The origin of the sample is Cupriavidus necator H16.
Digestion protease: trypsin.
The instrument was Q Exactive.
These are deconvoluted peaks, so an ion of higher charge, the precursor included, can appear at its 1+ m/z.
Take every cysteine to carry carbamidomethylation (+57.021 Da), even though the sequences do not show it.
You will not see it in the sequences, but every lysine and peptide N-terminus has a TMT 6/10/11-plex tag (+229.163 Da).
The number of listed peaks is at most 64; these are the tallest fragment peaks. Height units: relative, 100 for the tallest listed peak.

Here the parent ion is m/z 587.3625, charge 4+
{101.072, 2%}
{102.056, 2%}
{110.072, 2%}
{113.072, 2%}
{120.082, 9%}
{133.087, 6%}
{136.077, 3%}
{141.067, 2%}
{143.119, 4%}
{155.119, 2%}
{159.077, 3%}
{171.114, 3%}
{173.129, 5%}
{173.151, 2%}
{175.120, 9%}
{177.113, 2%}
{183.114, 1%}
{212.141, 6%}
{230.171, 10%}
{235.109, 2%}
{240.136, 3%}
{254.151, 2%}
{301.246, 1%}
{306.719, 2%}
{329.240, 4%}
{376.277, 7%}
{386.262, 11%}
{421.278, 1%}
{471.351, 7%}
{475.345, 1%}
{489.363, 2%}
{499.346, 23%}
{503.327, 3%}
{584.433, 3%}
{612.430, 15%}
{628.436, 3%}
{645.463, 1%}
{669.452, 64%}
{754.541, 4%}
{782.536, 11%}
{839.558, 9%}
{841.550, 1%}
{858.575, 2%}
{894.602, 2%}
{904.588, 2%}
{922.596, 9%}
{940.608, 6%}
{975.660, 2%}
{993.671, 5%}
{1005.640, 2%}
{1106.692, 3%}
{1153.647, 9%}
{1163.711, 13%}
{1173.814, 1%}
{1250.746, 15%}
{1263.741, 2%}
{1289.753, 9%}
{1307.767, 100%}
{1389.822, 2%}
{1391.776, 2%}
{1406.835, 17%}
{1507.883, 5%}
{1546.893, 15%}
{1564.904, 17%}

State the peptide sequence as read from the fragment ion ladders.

The precursor is at m/z 587.3625, its charge is 4+, and its neutral mass is 2345.421 Da.

The y-ion series, read from the C-terminus, with a start of 19.018 (water plus a proton):
y1 175.120: +156.102 = R
y3 645.463: +470.343 = perhaps K(+229.16) + L/I (order unknown)
y5 858.575: +213.112 = perhaps G + R, or N + V (order unknown)
y6 1005.640: +147.065 = F
y7 1106.692: +101.052 = T
y8 1163.711: +57.019 = G
y9 1250.746: +87.035 = S
y10 1307.767: +57.021 = G
y11 1406.835: +99.068 = V
y12 1507.883: +101.048 = T
y13 1564.904: +57.021 = G
Final y -> MH+: 781.52 = an unread stretch

The b series is read from the N-terminus and starts from a proton (1.007):
b1 329.240: +328.233 = V with the terminal +229.16
b2 386.262: +57.022 = G
b3 499.346: +113.084 = L/I
b4 612.430: +113.084 = L/I
b5 669.452: +57.022 = G
b6 782.536: +113.084 = L/I
b7 839.558: +57.022 = G
b8 940.608: +101.050 = T

Putting the steps together: VGLLGLGTVGSGTF[213.112 Da][470.343 Da]R. This is not a full sequence. Mass does not tell L from I, so L stands for either.

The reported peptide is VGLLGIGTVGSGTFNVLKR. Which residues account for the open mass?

The gap of 213.112 is NV, calculated 213.111.
The gap of 470.343 is LK[+229.1629], calculated 470.342.
Its calculated mass is 2345.420 Da, and the precursor gives 2345.421.

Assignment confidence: 99%
Fragment ions: imm. F at 120.08, internal GT-18 at 141.07, internal GL-28 at 143.12, internal GT at 159.08, internal GL at 171.11, y1 at 175.12, tag ion at 230.17, a1 at 301.25, b1 at 329.24, b2 at 386.26, y5-17(2+) at 421.28, a3 at 471.35, b3 at 499.35, y6(2+) at 503.33, a4 at 584.43, b4 at 612.43, y3-17 at 628.44, y3 at 645.46, b5 at 669.45, a6 at 754.54, b6 at 782.54, b7 at 839.56, y5-17 at 841.55, y5 at 858.58, b8-18 at 922.60, b8 at 940.61, y6 at 1005.64, y7 at 1106.69, y8 at 1163.71, y9 at 1250.75, y10-18 at 1289.75, y10 at 1307.77, y11-17 at 1389.82, y11 at 1406.84, y12 at 1507.88, y13-18 at 1546.89, y13 at 1564.90